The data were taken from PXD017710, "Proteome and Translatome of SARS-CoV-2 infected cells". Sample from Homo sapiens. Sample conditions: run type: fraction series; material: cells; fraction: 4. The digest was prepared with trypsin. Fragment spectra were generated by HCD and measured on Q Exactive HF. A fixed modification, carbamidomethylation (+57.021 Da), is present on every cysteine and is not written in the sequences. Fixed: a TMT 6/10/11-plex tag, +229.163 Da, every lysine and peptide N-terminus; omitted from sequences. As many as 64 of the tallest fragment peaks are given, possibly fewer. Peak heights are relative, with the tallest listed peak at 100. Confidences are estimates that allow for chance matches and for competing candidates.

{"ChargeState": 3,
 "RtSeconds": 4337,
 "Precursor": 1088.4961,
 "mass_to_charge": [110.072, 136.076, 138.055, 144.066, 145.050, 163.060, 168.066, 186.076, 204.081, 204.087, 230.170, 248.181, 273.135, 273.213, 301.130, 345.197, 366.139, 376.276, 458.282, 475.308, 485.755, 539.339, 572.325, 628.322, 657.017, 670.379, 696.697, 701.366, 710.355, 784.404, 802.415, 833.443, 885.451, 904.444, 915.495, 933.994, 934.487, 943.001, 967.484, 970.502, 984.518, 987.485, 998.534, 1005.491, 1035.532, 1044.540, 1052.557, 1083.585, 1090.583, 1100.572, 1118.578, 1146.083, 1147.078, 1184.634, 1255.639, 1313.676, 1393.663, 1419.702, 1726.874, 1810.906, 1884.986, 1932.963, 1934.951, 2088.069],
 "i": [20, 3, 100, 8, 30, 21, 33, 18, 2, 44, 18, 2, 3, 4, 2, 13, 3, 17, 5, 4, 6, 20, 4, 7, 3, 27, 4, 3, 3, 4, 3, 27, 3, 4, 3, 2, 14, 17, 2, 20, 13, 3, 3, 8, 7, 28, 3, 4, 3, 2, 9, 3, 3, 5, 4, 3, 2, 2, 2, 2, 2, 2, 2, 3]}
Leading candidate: DLN(HexNAc2Hex6)ETIHYMYK
Estimated confidence: 0.90
Elemental formula: C132[13C]8H221N19[15N]2O64S | Calculated monoisotopic mass: 3262.4614 Da | Explained intensity: 75% | Protein's organism: Homo sapiens | Measured neutral mass: 3262.466 Da | Residues whose order the peaks leave open: none
Peak labels: y1 at 376.276, y2 at 539.339, y3 at 670.379, y4 at 833.443, y5 at 970.502, y5^2+ at 485.755, y6 at 1083.585, y7 at 1184.634, y8 at 1313.676, b1 at 345.197, b2 at 458.282, b3 at 572.325, b4 at 701.366, b5 at 802.415, b6 at 915.495, b7 at 1052.557, b5-H2O at 784.404, b7-NH3 at 1035.532, HexNAc fragment at 138.055, HexNAc fragment at 144.066, HexNAc-2H2O at 168.066, HexNAc-H2O at 186.076, HexNAc at 204.087, HexHexNAc at 366.139, Y1^3+ at 696.697, Y0^2+ at 943.001, Y1^2+ at 1044.540, Y2^2+ at 1146.083, Y0 at 1884.986, Y1 at 2088.069, internal HY-CO at 273.135, internal HY at 301.130, imm(H) at 110.072, imm(Y) at 136.076, intact tag at 230.170